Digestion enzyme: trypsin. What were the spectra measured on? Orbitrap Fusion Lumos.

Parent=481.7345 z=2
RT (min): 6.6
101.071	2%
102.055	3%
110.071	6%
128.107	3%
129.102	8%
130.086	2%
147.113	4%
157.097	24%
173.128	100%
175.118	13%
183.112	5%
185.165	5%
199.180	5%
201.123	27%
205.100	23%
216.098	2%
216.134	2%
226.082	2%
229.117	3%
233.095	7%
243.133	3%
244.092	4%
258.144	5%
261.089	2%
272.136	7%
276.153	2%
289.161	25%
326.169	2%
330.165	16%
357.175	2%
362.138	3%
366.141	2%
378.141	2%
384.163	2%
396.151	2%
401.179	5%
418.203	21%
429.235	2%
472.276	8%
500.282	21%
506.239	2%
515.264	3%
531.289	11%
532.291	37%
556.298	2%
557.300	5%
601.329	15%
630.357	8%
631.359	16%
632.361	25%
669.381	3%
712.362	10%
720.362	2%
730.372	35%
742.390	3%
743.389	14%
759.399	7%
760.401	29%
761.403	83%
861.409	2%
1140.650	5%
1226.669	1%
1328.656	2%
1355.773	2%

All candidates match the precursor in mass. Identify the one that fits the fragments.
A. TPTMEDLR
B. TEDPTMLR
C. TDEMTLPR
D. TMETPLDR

D: TMETPLDR.

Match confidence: almost certain
Explained peaks:
ion	m/z
imm E	102.055
y1	175.118
a2	205.100
b2	233.095
y2-H2O	272.136
y6-NH3++	357.175
b3	362.138
y4	500.282
y5	601.329
y6-H2O	712.362
y6	730.372
y7	861.409